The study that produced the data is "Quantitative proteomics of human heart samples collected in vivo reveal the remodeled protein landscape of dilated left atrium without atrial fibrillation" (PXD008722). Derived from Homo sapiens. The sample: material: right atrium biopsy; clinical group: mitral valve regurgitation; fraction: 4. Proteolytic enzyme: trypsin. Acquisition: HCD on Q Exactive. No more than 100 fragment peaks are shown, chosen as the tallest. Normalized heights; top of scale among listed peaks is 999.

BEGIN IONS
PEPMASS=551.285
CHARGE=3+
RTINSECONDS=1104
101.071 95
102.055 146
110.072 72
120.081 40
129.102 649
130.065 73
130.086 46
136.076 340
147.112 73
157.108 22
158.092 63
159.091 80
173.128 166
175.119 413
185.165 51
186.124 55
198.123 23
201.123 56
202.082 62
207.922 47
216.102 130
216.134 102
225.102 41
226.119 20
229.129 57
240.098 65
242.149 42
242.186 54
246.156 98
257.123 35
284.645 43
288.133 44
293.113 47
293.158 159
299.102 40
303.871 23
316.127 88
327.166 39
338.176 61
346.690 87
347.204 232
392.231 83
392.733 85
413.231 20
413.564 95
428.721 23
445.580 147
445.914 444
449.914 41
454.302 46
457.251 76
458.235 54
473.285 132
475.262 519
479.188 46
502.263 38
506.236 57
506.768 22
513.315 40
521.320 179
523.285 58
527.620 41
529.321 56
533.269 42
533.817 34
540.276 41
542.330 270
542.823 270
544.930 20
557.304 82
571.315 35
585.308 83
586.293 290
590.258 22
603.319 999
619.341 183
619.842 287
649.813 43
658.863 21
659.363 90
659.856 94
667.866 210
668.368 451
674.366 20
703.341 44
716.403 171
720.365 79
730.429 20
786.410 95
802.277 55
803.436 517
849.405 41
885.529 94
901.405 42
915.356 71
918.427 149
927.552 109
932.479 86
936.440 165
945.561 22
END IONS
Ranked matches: {"LKNSNYESIQQTAR": "near certain, 98%"}
PTMs: none
Share of listed intensity explained: 49%
From protein: Protein phosphatase PTC7 homolog (PPTC7, Q8NI37)
Protein positions: 241-254
Taxon: Homo sapiens
Precursor neutral mass: 1650.833 Da
Assigned peaks: y5 (603.319), y4 (475.262), y7 (803.436), y1 (175.119), imm Y (136.076), y5-17 (586.293), y3 (347.204), y6 (716.403), internal SI-28 (173.128), b8 (936.440), y5-18^2 (293.158), b8-18 (918.427), imm E (102.055), y2 (246.156), imm Q (101.071), y7-17 (786.410), internal NSN (316.127), y8 (932.479), y5-18 (585.308), b5 (557.304), b6 (720.365), y4-18 (457.251), y1-17 (158.092), internal NS (202.082), y2-17 (229.129), internal SI (201.123), y4-17 (458.235), b2 (242.186), internal YE (293.113), internal NSNY (479.188), b6-17 (703.341), internal IQ (242.149), b7 (849.405), b5-17 (540.276), internal QQ (257.123), y1-18 (157.108)